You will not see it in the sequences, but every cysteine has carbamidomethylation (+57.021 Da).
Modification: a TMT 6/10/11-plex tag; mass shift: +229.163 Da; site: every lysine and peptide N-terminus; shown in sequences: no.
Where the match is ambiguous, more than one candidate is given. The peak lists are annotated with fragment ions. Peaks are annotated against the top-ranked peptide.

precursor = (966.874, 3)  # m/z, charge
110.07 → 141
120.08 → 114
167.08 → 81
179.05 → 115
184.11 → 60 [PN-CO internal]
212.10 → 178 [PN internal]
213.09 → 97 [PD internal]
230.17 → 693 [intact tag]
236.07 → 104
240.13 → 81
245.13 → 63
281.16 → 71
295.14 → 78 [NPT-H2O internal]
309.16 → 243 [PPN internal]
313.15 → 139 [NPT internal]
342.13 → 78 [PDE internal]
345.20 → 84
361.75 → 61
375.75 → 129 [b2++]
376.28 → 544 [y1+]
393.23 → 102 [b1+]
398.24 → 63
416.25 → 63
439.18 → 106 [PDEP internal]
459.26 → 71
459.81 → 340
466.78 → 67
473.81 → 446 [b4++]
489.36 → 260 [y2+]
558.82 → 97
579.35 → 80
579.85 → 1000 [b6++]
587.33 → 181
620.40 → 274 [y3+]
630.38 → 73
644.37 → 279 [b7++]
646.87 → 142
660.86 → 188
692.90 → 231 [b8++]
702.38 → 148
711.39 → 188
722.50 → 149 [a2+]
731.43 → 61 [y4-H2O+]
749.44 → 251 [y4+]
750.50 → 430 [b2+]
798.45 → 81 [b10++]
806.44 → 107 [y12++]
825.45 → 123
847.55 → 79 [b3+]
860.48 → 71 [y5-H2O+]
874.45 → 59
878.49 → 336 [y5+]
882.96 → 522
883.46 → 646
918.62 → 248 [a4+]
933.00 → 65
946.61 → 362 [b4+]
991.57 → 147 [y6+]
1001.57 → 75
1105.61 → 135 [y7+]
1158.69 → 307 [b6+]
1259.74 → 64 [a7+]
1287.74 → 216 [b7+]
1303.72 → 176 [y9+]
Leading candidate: YKPVPDEPPNPTNIEEMLK
Confidence in the match: very high, 99%
Intensity explained: 67%
Source protein: Tropomodulin-4 (Tmod4, Q9JLH8)
Protein's organism: Mus musculus
Measured neutral mass: 2897.600 Da

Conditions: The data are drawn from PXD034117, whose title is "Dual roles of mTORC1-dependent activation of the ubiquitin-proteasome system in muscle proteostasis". The biological source of the sample is Mus musculus. Sample conditions: material: skeletal muscle. Digestion of the proteins employed trypsin. Mass spectrometer used: Q Exactive HF.